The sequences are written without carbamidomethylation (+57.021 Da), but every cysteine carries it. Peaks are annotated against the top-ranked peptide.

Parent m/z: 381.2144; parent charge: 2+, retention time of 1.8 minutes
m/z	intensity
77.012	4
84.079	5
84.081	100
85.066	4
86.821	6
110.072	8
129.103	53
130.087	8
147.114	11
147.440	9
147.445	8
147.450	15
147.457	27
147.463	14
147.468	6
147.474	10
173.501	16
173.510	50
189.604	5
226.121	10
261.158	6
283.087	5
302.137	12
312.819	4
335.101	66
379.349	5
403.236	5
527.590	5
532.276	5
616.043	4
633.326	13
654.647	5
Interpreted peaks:
| m/z | ion |
|---|---|
| 84.081 | K-17 immonium |
| 129.103 | y1-18 |
| 633.326 | y6 |
| 147.114 | y1 |
| 130.087 | y1-17 |
| 261.158 | y2 |
| 403.236 | y4 |
| 532.276 | y5 |
Assignment: KTEAANK
Match confidence: probable
Calculated mass: 760.4079 Da
Precursor mass error: +8.3 ppm
Intensity explained: 40%
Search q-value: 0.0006
From protein: Protein ZEO1 (ZEO1, Q08245)
Location: 70-76
Organism: Saccharomyces cerevisiae
Precursor neutral mass: 760.414 Da

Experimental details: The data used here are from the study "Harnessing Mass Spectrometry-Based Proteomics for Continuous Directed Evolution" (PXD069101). organism=Saccharomyces cerevisiae. Experimental condition: method: nano C18 LC, Orbitrap Fusion DDA, label-free. Protease: trypsin. Method used for fragmentation: HCD.